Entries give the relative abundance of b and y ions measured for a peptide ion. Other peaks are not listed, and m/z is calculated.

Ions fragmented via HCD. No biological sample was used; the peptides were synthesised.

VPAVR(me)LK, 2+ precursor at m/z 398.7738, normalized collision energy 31
[
peak 147.1128 / 100 = y1
peak 197.1284 / 200 = b2
peak 268.1656 / 100 = b3
peak 300.7132 / 200 = y5²⁺
peak 349.2396 / 10000 = y6²⁺
peak 430.3136 / 300 = y3
peak 529.3820 / 1700 = y4
peak 600.4191 / 4500 = y5
peak 697.4719 / 2700 = y6
]

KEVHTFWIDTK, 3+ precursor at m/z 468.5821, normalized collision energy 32
[
peak 147.1128 / 2400 = y1
peak 247.6397 / 700 = b4²⁺
peak 248.1605 / 10000 = y2
peak 258.1448 / 200 = b2
peak 298.1635 / 700 = b5²⁺
peak 357.2133 / 500 = b3
peak 363.1874 / 2500 = y3
peak 371.6978 / 300 = b6²⁺
peak 405.2133 / 100 = y6²⁺
peak 455.7371 / 400 = y7²⁺
peak 464.7374 / 1000 = b7²⁺
peak 476.2715 / 1899 = y4
peak 494.2722 / 1700 = b4
peak 521.2795 / 200 = b8²⁺
peak 524.2665 / 500 = y8²⁺
peak 578.7929 / 400 = b9²⁺
peak 595.3198 / 600 = b5
peak 629.3168 / 400 = b10²⁺
peak 638.3220 / 200 = y10²⁺
peak 662.3508 / 2900 = y5
peak 742.3882 / 900 = b6
peak 809.4192 / 1200 = y6
peak 910.4669 / 900 = y7
peak 928.4676 / 700 = b7
]

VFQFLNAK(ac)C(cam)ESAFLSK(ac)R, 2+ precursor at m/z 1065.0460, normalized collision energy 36
[
peak 175.1190 / 5601 = y1
peak 247.1441 / 2800 = b2
peak 345.2245 / 2000 = y2
peak 375.2027 / 7100 = b3
peak 545.3406 / 1801 = y4
peak 692.4090 / 2900 = y5
peak 763.4461 / 2900 = y6
peak 850.4781 / 3601 = y7
peak 1139.5514 / 8901 = y9
peak 1309.6569 / 10000 = y10
peak 1380.6940 / 5801 = y11
peak 1494.7369 / 9302 = y12
peak 1607.8210 / 3000 = y13
]

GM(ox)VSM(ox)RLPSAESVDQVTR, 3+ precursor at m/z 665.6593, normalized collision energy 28
[
peak 175.1190 / 700 = y1
peak 205.0641 / 5898 = b2
peak 276.1666 / 800 = y2
peak 304.1326 / 1600 = b3
peak 347.6542 / 700 = b6²⁺
peak 359.1981 / 200 = y6²⁺
peak 375.2350 / 1000 = y3
peak 391.1646 / 200 = b4
peak 402.7141 / 200 = y7²⁺
peak 404.1962 / 900 = b7²⁺
peak 452.7226 / 1000 = b8²⁺
peak 496.2386 / 700 = b9²⁺
peak 503.2936 / 2200 = y4
peak 531.7571 / 1300 = b10²⁺
peak 594.7964 / 2300 = y11²⁺
peak 596.2784 / 1600 = b11²⁺
peak 618.3206 / 6401 = y5
peak 639.7945 / 900 = b12²⁺
peak 694.3011 / 700 = b6
peak 717.3890 / 2300 = y6
peak 729.3890 / 1200 = y13²⁺
peak 802.9067 / 1200 = y14²⁺
peak 804.4210 / 5298 = y7
peak 807.3851 / 2900 = b7
peak 846.4227 / 10000 = y15²⁺
peak 860.4056 / 200 = b16²⁺
peak 895.9569 / 9902 = y16²⁺
peak 933.4636 / 2900 = y8
peak 991.4700 / 700 = b9
peak 1004.5007 / 1600 = y9
peak 1062.5071 / 800 = b10
peak 1091.5327 / 1400 = y10
peak 1188.5854 / 2400 = y11
peak 1191.5497 / 500 = b11
]

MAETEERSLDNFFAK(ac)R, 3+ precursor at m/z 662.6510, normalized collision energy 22
[
peak 175.1190 / 100 = y1
peak 203.0849 / 2300 = b2
peak 282.1686 / 600 = y4²⁺
peak 332.1275 / 1200 = b3
peak 345.2245 / 400 = y2
peak 355.7029 / 500 = y5²⁺
peak 412.7243 / 200 = y6²⁺
peak 416.2616 / 2100 = y3
peak 433.1751 / 400 = b4
peak 467.7004 / 300 = b8²⁺
peak 470.2378 / 200 = y7²⁺
peak 524.2424 / 100 = b9²⁺
peak 562.2177 / 100 = b5
peak 563.3300 / 4199 = y4
peak 581.7559 / 800 = b10²⁺
peak 638.7773 / 2000 = b11²⁺
peak 648.3464 / 400 = y10²⁺
peak 710.3984 / 1000 = y5
peak 712.3115 / 2300 = b12²⁺
peak 712.8677 / 1801 = y11²⁺
peak 777.3890 / 2000 = y12²⁺
peak 785.8458 / 500 = b13²⁺
peak 824.4413 / 700 = y6
peak 827.9128 / 5400 = y13²⁺
peak 892.4341 / 10000 = y14²⁺
peak 927.9527 / 6001 = y15²⁺
peak 934.3935 / 200 = b8
peak 939.4683 / 800 = y7
peak 1047.4775 / 400 = b9
peak 1162.5045 / 400 = b10
peak 1276.5474 / 500 = b11
peak 1423.6158 / 400 = b12
]

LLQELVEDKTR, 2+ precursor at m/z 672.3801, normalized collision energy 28
[
peak 175.1190 / 700 = y1
peak 227.1754 / 2500 = b2
peak 276.1666 / 800 = y2
peak 355.2340 / 2200 = b3
peak 374.2034 / 100 = y6²⁺
peak 404.2616 / 2100 = y3
peak 430.7455 / 400 = y7²⁺
peak 484.2766 / 2700 = b4
peak 495.2667 / 100 = y8²⁺
peak 519.2885 / 1801 = y4
peak 559.2960 / 10000 = y9²⁺
peak 597.3607 / 1400 = b5
peak 615.8381 / 5098 = y10²⁺
peak 648.3311 / 5000 = y5
peak 696.4291 / 800 = b6
peak 747.3995 / 7300 = y6
peak 860.4836 / 5698 = y7
peak 940.4986 / 400 = b8
peak 989.5262 / 7402 = y8
peak 1117.5848 / 5898 = y9
peak 1169.6412 / 100 = b10
peak 1230.6688 / 400 = y10
]

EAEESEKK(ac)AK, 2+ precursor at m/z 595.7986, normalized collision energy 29
[
peak 147.1128 / 4099 = y1
peak 201.0870 / 3999 = b2
peak 388.2554 / 2000 = y3
peak 431.2375 / 3601 = y7²⁺
peak 495.7588 / 10000 = y8²⁺
peak 516.3504 / 3701 = y4
peak 531.2773 / 2800 = y9²⁺
peak 732.4250 / 8599 = y6
peak 861.4677 / 3999 = y7
peak 1044.4844 / 2500 = b9
]

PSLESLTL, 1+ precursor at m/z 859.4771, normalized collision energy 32
[
peak 185.0921 / 3501 = b2
peak 233.1496 / 1000 = y2
peak 298.1761 / 4700 = b3
peak 427.2187 / 10000 = b4
peak 514.2507 / 5698 = b5
peak 627.3348 / 1899 = b6
peak 728.3825 / 1600 = b7
]

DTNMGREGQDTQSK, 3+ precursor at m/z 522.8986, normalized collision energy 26
[
peak 217.0819 / 1899 = b2
peak 234.1448 / 300 = y2
peak 331.1248 / 1000 = b3
peak 462.1653 / 200 = b4
peak 463.2511 / 600 = y4
peak 524.7545 / 300 = y9²⁺
peak 553.2653 / 6602 = y10²⁺
peak 578.2780 / 800 = y5
peak 618.7855 / 4800 = y11²⁺
peak 675.8069 / 10000 = y12²⁺
peak 763.3581 / 200 = y7
]

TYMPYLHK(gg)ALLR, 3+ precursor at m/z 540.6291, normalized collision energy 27
[
peak 175.1190 / 200 = y1
peak 265.1183 / 2900 = b2
peak 288.2030 / 100 = y2
peak 396.1588 / 200 = b3
peak 401.2871 / 100 = y3
peak 426.2641 / 300 = y6²⁺
peak 472.3242 / 300 = y4
peak 482.8062 / 400 = y7²⁺
peak 564.3378 / 600 = y8²⁺
peak 612.8642 / 10000 = y9²⁺
peak 678.3845 / 7900 = y10²⁺
peak 714.4621 / 500 = y5
peak 759.9161 / 600 = y11²⁺
peak 851.5210 / 700 = y6
peak 964.6050 / 400 = y7
peak 1127.6683 / 200 = y8
peak 1224.7212 / 100 = y9
]

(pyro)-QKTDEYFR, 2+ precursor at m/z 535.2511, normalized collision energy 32
[
peak 175.1190 / 3101 = y1
peak 240.1343 / 10000 = b2
peak 322.1874 / 3899 = y2
peak 341.1819 / 2700 = b3
peak 415.6876 / 100 = y6²⁺
peak 456.2089 / 2500 = b4
peak 479.7351 / 600 = y7²⁺
peak 485.2507 / 7300 = y3
peak 585.2515 / 700 = b5
peak 614.2933 / 6299 = y4
peak 729.3203 / 6602 = y5
peak 748.3148 / 300 = b6
peak 830.3679 / 9902 = y6
peak 895.3832 / 100 = b7
]

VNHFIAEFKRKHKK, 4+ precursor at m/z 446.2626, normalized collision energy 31
[
peak 147.1128 / 3799 = y1
peak 214.1186 / 500 = b2
peak 249.6266 / 200 = b4²⁺
peak 275.2078 / 1200 = y2
peak 324.5469 / 1801 = y7³⁺
peak 348.7350 / 200 = y5²⁺
peak 351.1775 / 2500 = b3
peak 391.2401 / 800 = y9³⁺
peak 406.2085 / 200 = b7²⁺
peak 412.2667 / 700 = y3
peak 412.7825 / 700 = y6²⁺
peak 477.9576 / 500 = y11³⁺
peak 479.7427 / 400 = b8²⁺
peak 486.3167 / 3899 = y7²⁺
peak 498.2459 / 2400 = b4
peak 523.6439 / 4299 = y12³⁺
peak 545.9792 / 400 = b13³⁺
peak 550.8380 / 3201 = y8²⁺
peak 561.6583 / 6499 = y13³⁺
peak 586.3566 / 10000 = y9²⁺
peak 611.3300 / 1700 = b5
peak 642.8986 / 2700 = y10²⁺
peak 682.3671 / 600 = b6
peak 716.4328 / 4299 = y11²⁺
peak 818.4651 / 300 = b13²⁺
]

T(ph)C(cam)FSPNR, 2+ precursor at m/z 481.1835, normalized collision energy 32
[
peak 175.1190 / 700 = y1
peak 237.1270 / 300 = y4²⁺
peak 289.1619 / 300 = y2
peak 386.2146 / 5498 = y3
peak 390.6765 / 900 = y6²⁺
peak 473.2467 / 10000 = y4
peak 620.3151 / 5498 = y5
peak 780.3458 / 2800 = y6
]

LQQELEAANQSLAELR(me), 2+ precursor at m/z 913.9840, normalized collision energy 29
[
peak 189.1346 / 1600 = y1
peak 242.1499 / 4600 = b2
peak 302.2187 / 1899 = y2
peak 431.2613 / 1300 = y3
peak 499.2511 / 4099 = b4
peak 502.2984 / 1300 = y4
peak 702.4145 / 3701 = y6
peak 830.4730 / 1801 = y7
peak 944.5160 / 7998 = y8
peak 1015.5531 / 9502 = y9
peak 1086.5902 / 10000 = y10
peak 1215.6328 / 9399 = y11
peak 1328.7168 / 4600 = y12
peak 1457.7594 / 3301 = y13
peak 1585.8180 / 1700 = y14
]